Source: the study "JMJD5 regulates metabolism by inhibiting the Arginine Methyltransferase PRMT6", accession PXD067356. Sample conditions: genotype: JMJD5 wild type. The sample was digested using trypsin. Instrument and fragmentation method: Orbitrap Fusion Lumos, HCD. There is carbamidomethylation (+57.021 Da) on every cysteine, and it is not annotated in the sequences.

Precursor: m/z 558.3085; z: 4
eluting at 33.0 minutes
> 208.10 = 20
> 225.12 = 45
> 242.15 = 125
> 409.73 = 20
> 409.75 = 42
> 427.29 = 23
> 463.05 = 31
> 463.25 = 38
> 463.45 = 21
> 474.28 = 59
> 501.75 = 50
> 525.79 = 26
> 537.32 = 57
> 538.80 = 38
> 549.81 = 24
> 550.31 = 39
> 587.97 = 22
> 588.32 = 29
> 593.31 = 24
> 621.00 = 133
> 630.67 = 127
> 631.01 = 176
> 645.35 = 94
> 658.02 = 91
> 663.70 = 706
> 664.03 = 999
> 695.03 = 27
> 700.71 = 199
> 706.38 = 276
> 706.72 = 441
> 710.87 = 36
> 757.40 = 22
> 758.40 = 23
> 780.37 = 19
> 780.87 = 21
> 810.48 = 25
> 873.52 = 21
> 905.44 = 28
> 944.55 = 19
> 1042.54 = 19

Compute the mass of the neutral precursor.
Mass (neutral) 2229.205 Da, computed as (m/z − 1.00728) × 4.

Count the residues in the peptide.
Residues: 18.

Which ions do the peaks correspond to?
225.12 is b2-NH3, 242.15 is b2, 409.75 is y6²⁺, 474.28 is y7²⁺, 538.80 is y8²⁺, 630.67 is y15³⁺, 631.01 is y15³⁺ iso1, 645.35 is y10²⁺, 663.70 is y16³⁺, 664.03 is y16³⁺ iso1, 706.38 is y17³⁺, 706.72 is y17³⁺ iso1, 710.87 is y11²⁺, 810.48 is b7

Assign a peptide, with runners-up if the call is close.
LQVLREAMNVEEPVRRYK
Confidence in the match: very high, 99%

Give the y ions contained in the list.
y6, y7, y8, y10, y11, y15, y16 and y17.

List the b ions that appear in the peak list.
b2 and b7.

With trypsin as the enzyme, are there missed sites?
3 missed: after R5, R15 and R16.